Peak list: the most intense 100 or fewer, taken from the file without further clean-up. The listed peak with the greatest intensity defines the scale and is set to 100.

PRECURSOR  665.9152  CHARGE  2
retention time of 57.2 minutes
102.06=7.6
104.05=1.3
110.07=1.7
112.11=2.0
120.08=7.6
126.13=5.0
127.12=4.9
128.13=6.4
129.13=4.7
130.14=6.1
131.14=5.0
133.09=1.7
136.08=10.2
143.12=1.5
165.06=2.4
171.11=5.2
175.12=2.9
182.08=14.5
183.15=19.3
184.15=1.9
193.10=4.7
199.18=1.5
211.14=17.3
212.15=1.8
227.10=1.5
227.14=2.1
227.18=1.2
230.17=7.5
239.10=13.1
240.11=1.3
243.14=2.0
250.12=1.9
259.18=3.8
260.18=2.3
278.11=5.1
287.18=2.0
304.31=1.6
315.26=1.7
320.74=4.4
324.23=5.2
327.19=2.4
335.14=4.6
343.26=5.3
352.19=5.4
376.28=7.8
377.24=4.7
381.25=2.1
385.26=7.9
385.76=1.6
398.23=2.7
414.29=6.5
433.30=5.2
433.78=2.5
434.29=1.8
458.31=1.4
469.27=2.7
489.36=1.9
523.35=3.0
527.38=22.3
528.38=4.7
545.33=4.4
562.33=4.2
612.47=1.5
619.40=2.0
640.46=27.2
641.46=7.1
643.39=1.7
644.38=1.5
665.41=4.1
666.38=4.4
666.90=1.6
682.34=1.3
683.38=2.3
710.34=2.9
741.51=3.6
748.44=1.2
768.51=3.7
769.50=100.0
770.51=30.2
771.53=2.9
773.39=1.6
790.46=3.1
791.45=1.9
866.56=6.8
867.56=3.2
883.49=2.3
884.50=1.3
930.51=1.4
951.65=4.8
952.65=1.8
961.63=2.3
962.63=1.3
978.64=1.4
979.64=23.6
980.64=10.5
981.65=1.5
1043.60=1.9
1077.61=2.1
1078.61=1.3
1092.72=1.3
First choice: [+229.1629]-IALLEPLLGY
Probability correct: 99%
Other candidates: nothing close
Formula: C62[13C]4H108N11[15N]O16
Calculated mass: 1329.8111 Da
Mass error: +3.6 ppm
Intensity explained: 74%
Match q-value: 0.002
Protein match: Adaptor protein, phosphotyrosine interacting with PH domain and leucine zipper 1 (Appl1, A0ABK0M7T7)
Position in protein: 194-203
Taxon: Rattus norvegicus
Measured neutral mass: 1329.816 Da
Fragment matches: 102.06 is E immonium | 126.13 is reporter | 127.12 is reporter | 128.13 is reporter | 129.13 is reporter | 130.14 is reporter | 131.14 is reporter | 136.08 is Y immonium | 143.12 is int LG-CO | 171.11 is int LG | 182.08 is y1 | 183.15 is int PL-CO | 184.15 is int PL-CO iso1 | 199.18 is int LL-CO | 211.14 is int PL | 212.15 is int PL iso1 | 227.10 is int EP | 227.18 is int LL | 230.17 is intact tag | 239.10 is y2 | 240.11 is y2 iso1 | 243.14 is int LE | 315.26 is a1 | 324.23 is int PLL | 343.26 is b1 | 352.19 is y3 | 381.25 is int PLLG | 414.29 is b2 | 527.38 is b3 | 528.38 is b3 iso1 | 562.33 is y5 | 640.46 is b4 | 641.46 is b4 iso1 | 741.51 is a5 | 769.50 is b5 | 770.51 is b5 iso1 | 866.56 is b6 | 867.56 is b6 iso1 | 951.65 is a7 | 952.65 is a7 iso1 | 961.63 is b7-H2O | 962.63 is b7-H2O iso1 | 979.64 is b7 | 980.64 is b7 iso1 | 981.65 is b7 iso2 | 1092.72 is b8

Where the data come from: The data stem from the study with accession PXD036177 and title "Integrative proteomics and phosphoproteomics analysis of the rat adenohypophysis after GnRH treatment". Biological source: Rattus norvegicus. Sample conditions: material: adenohypophysis; multiplexed conditions: negative control and GnRH (gonadorelin) treated. Protein digestion was performed with trypsin. The instrument was Q Exactive HF, and the fragmentation method was HCD.